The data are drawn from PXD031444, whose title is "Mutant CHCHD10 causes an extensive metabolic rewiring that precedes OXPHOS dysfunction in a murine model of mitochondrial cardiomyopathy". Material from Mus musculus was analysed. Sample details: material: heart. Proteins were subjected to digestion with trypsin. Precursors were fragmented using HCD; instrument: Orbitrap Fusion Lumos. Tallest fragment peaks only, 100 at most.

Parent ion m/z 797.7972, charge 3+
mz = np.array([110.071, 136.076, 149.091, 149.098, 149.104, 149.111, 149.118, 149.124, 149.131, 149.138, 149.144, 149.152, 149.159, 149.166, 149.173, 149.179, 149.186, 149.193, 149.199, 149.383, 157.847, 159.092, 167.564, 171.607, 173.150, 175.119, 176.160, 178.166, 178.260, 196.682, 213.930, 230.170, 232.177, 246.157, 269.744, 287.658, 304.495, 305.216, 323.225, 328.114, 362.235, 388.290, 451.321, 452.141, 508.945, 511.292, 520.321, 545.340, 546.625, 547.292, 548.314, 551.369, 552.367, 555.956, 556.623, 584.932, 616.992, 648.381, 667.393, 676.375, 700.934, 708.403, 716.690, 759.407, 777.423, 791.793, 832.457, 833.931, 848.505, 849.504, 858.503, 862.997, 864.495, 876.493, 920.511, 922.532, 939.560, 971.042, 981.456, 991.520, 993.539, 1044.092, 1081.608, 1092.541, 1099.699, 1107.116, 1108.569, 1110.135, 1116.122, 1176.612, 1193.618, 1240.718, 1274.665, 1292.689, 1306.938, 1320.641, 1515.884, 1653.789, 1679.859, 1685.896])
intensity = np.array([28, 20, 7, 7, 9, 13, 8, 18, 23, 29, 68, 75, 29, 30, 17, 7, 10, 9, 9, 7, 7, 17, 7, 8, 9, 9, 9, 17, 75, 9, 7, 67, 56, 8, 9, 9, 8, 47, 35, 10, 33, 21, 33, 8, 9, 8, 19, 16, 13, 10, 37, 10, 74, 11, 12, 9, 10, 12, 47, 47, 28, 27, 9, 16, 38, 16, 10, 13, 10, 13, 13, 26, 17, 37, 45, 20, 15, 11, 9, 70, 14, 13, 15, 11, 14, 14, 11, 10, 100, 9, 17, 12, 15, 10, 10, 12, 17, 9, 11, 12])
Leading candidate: (tmtpro)-GWQTVDTTVK(tmtpro)DTK(tmtpro)
Confidence: very strong
Modified residues: a TMTpro tag on the N-terminus, a TMTpro tag on K10 and a TMTpro tag on K13
Molecular formula: C88[13C]21H178N20[15N]6O32
Theoretical neutral mass: 2390.3627 Da
Precursor error: +2.9 ppm
Bonds covered: 11 of 12
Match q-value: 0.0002
Observed mass: 2390.370 Da
Peak labels: 451.321 y1, 552.367 y2, 667.393 y3, 1099.699 y4, 700.934 y7++, 1515.884 y8, 858.503 y10++, 922.532 y11++, 362.235 b1, 548.314 b2, 676.375 b3, 777.423 b4, 876.493 b5, 991.520 b6, 1193.618 b8, 1292.689 b9, 862.997 b10++, 920.511 b11++, 971.042 b12++, 849.504 y10-H2O++, 759.407 b4-H2O, 1274.665 b9-H2O, 520.321 a2, 648.381 a3, 791.793 p-H2O+++, 159.092 immonium W, 305.216 whole tag